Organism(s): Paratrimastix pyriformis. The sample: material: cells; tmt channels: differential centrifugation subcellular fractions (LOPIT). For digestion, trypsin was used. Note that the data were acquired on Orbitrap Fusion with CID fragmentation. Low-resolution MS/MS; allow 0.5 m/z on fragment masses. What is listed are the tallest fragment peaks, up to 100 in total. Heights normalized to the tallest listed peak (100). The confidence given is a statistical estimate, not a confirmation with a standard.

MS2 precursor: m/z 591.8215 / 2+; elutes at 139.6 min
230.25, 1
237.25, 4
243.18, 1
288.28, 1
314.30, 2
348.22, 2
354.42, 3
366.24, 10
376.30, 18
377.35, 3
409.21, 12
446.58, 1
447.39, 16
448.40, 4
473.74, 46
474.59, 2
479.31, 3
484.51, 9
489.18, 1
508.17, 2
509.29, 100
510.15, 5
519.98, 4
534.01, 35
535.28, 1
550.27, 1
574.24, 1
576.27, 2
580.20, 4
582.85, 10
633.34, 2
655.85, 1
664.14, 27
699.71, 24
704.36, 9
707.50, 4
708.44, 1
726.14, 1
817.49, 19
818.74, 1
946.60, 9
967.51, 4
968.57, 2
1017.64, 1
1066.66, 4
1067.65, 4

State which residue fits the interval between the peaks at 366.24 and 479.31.
Observed 113.07, residue mass 113.08, matched to leucine or isoleucine (L/I).

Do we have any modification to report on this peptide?
Reportable modification: yes; a TMT 6/10/11-plex tag on the N-terminus.

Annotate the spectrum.
  237.25 y2 +AF
  366.24 y3 +E
  479.31 y4 +I
  633.34 b4
  704.36 b5 +A
  817.49 b6 +I
  946.60 b7 +E
  1017.64 b8 +A
  348.22 y3-H2O
  582.85 precursor-H2O++

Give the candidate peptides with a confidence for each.
[TMT6plex]-FNAAAIEAF
ID confidence: firm
Not ruled out: nothing close

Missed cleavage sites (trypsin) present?
Zero.

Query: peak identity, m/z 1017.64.
The peak at m/z 1017.64 is b8: the first 8 residues (FNAAAIEA), charge 1+.